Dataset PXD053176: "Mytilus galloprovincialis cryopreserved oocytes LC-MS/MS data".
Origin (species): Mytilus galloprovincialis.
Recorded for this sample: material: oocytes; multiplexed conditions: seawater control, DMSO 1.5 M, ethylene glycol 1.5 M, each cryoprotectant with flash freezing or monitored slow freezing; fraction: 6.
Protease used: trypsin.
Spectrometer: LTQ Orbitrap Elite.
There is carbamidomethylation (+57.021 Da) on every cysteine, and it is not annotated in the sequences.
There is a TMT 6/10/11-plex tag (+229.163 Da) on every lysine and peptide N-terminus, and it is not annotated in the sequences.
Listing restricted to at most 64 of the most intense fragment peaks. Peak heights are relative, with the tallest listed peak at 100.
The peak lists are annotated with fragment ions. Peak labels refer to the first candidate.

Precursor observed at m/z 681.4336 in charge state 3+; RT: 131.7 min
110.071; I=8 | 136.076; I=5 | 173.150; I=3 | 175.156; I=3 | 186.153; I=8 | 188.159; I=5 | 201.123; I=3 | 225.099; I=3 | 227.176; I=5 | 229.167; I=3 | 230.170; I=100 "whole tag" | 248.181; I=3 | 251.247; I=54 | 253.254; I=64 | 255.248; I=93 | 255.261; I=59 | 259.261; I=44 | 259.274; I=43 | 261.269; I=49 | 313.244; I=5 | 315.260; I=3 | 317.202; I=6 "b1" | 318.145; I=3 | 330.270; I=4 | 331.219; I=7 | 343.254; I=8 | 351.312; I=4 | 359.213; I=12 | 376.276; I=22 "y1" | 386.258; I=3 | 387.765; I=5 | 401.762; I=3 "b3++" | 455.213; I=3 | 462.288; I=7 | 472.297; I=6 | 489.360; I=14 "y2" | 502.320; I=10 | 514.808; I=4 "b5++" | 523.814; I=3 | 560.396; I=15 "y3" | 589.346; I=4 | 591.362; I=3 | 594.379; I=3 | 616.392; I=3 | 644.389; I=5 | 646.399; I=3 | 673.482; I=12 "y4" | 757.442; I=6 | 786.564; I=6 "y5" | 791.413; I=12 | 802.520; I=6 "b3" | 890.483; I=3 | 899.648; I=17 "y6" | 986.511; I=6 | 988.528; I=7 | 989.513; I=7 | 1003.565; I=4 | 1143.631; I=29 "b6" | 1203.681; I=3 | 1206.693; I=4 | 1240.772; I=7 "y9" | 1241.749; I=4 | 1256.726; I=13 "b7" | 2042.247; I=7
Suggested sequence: SQKPEDLILALK
Chance of being right: 0.99
Other possibilities: none found
PTMs: only the fixed ones
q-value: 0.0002
Species: Mytilus galloprovincialis
Measured neutral mass: 2041.279 Da